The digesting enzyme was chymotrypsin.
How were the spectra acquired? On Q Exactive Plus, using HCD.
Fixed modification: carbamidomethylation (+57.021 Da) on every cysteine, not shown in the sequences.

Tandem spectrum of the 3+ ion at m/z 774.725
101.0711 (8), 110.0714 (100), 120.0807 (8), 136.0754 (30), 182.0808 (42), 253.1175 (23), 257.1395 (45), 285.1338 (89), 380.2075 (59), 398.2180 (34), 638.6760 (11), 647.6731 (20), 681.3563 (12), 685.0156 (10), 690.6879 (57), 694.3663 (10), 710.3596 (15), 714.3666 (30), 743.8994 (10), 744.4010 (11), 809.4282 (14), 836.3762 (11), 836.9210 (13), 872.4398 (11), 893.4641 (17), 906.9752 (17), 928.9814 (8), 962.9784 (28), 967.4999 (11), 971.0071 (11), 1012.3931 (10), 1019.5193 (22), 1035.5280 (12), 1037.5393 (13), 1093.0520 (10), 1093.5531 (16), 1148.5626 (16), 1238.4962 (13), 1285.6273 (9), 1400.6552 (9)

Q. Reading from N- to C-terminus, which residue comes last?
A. Tyrosine, written Y.

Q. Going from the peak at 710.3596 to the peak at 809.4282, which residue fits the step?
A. The difference is 99.0686, which corresponds to valine (V), residue mass 99.0684.

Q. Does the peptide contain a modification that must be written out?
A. No, there is none to report.

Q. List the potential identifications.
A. {"HFLPSQVIDHGRVPTQQEAY": "99%"}

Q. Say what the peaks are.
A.
ion	m/z
y1 +Y	182.0808
y2 +A	253.1175
y7	836.3762
y10 +GRV	1148.5626
y11 +H	1285.6273
y12 +D	1400.6552
y17^2+	962.9784
y18^2+ +L	1019.5193
y19^2+ +F	1093.0520
b2 +HF	285.1338
b3 +L	398.2180
b6 +PSQ	710.3596
b7 +V	809.4282
b9 +ID	1037.5393
b12^2+ +HGR	694.3663
b13^2+ +V	743.8994
b16^2+ +PTQ	906.9752
b17^2+ +Q	971.0071
b18^2+ +E	1035.5280
b3-H2O	380.2075
a2	257.1395
imm(Q)	101.0711
imm(H)	110.0714
imm(F)	120.0807
imm(Y)	136.0754
b13^2+ M+1	744.4010
y19^2+ M+1	1093.5531

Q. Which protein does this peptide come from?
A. Choline dehydrogenase, mitochondrial (CHDH, Q8NE62), residues 401 to 420.

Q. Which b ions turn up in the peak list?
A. b2, b3, b6, b7, b9, b12, b13, b16, b17 and b18.

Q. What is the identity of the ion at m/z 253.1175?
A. The ion y2 accounts for m/z 253.1175: the last 2 residues (AY), charge 1+.